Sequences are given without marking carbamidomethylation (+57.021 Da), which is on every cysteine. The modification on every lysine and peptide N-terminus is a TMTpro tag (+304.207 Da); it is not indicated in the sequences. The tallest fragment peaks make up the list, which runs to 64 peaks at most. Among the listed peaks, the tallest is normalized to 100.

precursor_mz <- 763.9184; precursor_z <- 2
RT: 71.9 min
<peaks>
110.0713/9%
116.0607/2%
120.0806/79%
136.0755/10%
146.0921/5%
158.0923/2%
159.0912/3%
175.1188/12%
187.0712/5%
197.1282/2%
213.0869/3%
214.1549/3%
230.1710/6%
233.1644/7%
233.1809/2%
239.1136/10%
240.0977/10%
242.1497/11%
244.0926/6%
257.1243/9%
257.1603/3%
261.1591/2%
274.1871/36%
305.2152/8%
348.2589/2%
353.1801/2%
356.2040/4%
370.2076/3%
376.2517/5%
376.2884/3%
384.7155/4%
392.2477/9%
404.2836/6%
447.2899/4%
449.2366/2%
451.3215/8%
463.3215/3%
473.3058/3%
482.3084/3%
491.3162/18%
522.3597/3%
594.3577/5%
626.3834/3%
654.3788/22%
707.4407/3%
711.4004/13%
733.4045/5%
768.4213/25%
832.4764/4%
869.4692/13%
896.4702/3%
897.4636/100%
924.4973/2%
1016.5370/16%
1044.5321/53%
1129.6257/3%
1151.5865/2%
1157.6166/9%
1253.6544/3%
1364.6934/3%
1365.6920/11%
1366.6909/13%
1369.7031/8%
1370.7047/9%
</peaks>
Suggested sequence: AAFLGCLTDVR
Estimated confidence: 99%
Alternative assignments: none
Elemental formula: C61[13C]7H112N16[15N]2O19S | Theoretical neutral mass: 1525.8247 Da | Precursor mass error: -1.6 ppm | Share of listed intensity explained: 25% | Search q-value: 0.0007 | From protein: Vacuolar protein sorting-associated protein 51 homolog (VPS51, Q9UID3) | Location: 416-426 | Precursor neutral mass: 1525.822 Da
Assigned peaks: {"y1+ +R": 175.1188, "y2+ +V": 274.1871, "y10+": 1151.5865, "b1+ +A": 376.2517, "b2+ +A": 447.2899, "b3+ +F": 594.3577, "b4+ +L": 707.4407, "b6+ +GC": 924.4973, "b9+ +LTD": 1253.6544, "y1-NH3+": 158.0923, "y2-NH3+": 257.1603, "a1+": 348.2589, "Imm-F": 120.0806, "whole tag": 305.2152}

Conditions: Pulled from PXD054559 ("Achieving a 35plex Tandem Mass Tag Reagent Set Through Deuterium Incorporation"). The sample was sourced from Homo sapiens. Sample details: material: cells. The proteins had been digested by trypsin. Fragmentation type: HCD.